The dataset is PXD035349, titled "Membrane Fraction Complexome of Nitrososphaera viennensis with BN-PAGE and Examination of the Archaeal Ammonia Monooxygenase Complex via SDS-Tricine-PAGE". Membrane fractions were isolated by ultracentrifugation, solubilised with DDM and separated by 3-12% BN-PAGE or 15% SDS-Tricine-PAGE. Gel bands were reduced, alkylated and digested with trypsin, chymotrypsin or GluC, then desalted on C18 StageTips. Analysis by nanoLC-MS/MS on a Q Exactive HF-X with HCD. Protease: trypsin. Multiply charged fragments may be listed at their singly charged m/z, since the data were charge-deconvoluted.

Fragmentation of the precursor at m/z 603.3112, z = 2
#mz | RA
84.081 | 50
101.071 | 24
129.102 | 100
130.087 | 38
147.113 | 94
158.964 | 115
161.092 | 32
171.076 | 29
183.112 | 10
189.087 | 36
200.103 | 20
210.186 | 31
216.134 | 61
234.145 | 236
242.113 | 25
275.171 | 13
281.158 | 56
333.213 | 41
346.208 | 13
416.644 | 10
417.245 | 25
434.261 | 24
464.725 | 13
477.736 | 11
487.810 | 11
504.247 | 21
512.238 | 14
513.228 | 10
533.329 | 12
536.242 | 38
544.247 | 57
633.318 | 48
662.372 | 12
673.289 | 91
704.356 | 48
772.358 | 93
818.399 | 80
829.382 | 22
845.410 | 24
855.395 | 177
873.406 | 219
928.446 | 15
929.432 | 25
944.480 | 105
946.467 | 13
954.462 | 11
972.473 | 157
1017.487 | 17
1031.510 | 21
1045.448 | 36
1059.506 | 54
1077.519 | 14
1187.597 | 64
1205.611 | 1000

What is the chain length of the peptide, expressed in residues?
11 amino acid residues.

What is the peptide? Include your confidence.
RGQSDEVTVSK
Confidence in the match: 0.99
Close rivals: n/a

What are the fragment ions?
y1 (147.11), y2 (234.15), y3 (333.21), y4 (434.26), y5 (533.33), y6 (662.37), b5 (544.25), b6 (673.29), b7 (772.36), b8 (873.41), b9 (972.47), b10 (1059.51), y1-H2O (129.10), y1-NH3 (130.09), y2-H2O (216.13), b8-H2O (855.40), b9-H2O (954.46), b9-H2O++ (477.74), a8 (845.41), a9 (944.48), a10 (1031.51), parent (1205.61), Imm-K-NH3 (84.08), Imm-Q (101.07)

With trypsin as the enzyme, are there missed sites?
Uncut after R1; total 1.

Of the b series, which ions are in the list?
b5, b6, b7, b8, b9 and b10.

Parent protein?
Glucose/ribitol dehydrogenase family protein (sdr-1, A0A060HH82), residues 267 to 277.

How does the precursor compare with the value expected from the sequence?
The calculated m/z comes out at 603.3097, for an error of +2.5 ppm.